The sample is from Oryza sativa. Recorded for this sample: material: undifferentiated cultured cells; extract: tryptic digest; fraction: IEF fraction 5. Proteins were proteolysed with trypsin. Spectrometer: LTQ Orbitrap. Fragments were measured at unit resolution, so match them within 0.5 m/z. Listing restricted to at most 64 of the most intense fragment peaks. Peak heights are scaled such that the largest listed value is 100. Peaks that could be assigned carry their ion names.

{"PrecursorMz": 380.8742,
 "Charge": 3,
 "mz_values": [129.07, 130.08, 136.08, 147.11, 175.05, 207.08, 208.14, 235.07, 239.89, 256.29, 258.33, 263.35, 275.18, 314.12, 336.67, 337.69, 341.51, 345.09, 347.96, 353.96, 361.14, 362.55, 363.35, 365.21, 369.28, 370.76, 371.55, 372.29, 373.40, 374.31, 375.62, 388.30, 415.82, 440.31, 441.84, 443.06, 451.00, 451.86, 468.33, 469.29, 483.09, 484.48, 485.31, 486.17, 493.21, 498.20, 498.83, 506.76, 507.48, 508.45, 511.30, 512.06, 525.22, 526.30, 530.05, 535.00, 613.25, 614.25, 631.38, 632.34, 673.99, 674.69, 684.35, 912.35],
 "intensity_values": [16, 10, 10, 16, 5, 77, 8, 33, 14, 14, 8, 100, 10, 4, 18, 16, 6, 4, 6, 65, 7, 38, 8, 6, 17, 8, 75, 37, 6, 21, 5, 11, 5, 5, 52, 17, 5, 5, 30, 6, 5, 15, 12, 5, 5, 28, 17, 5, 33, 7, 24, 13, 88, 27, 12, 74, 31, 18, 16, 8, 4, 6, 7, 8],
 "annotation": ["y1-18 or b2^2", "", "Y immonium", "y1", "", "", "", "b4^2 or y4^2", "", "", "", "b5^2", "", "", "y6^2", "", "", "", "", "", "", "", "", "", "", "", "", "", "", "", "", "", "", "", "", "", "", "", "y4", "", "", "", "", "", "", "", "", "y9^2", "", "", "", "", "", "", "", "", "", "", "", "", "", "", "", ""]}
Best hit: KKPDGFYTGK
Estimated probability: 99%
Modified residues: none; Chemical formula: C53H81N13O15; Calculated mass: 1139.5975 Da; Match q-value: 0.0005; Residues the ladder does not order: K2-D4, Y7-G9